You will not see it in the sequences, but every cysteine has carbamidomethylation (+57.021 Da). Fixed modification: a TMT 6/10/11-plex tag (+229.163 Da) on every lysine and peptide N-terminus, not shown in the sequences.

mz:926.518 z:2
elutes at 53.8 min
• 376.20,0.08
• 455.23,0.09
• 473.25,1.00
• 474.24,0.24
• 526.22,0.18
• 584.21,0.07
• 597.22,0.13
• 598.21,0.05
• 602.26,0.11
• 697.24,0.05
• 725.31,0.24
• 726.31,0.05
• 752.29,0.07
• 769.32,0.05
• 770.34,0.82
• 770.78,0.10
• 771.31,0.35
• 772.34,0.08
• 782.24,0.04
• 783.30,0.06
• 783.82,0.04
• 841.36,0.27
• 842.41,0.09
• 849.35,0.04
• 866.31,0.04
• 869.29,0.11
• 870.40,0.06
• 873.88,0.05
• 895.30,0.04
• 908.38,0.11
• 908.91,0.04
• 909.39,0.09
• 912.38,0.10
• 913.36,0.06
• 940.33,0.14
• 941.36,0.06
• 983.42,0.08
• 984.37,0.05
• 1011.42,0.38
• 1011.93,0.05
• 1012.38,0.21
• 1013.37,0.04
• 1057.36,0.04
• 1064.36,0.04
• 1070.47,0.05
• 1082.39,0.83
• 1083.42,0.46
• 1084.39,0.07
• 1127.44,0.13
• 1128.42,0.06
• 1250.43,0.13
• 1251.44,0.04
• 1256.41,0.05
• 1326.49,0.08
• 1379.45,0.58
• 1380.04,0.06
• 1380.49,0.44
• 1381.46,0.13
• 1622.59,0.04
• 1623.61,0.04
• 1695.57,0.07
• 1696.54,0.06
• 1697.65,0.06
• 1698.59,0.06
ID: GPAAAQGSAAAPAEPK (99%)
PTMs: only the fixed ones
Formula: C75[13C]8H136N20[15N]2O25
Monoisotopic mass: 1851.0256 Da
Bonds covered: 12 of 15
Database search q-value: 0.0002
Protein's organism: Homo sapiens
Observed mass: 1851.021 Da
Order taken from the database: P2-A4, P12-A13
Identified fragments: 376.20 is y1, 455.23 is b3 or y2-H2O, 473.25 is y2, 474.24 is y2 13C, 526.22 is b4, 584.21 is y3-H2O, 597.22 is b5, 598.21 is b5 13C, 602.26 is y3, 697.24 is a6, 725.31 is b6, 726.31 is b6 13C, 752.29 is y5-H2O, 770.34 is y5, 782.24 is b7, 783.30 is y15++, 841.36 is y6, 842.41 is y6 13C, 869.29 is b8, 870.40 is b8 13C, 895.30 is y7-NH3, 912.38 is y7, 913.36 is y7 13C, 940.33 is b9, 941.36 is b9 13C, 1011.42 is b10, 1064.36 is b11-H2O, 1070.47 is y9, 1082.39 is b11, 1083.42 is b11 13C, 1127.44 is y10, 1128.42 is y10 13C, 1250.43 is b13, 1251.44 is b13 13C, 1326.49 is y12, 1379.45 is b14

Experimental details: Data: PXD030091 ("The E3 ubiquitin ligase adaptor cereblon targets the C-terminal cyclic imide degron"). Species listed for the study: Homo sapiens and Bos taurus. The sample: strain: MM.1S; material: cells. Protease used: trypsin. Instrument = Orbitrap Fusion Lumos; fragmentation = CID. Low-resolution MS/MS; allow 0.5 m/z on fragment masses.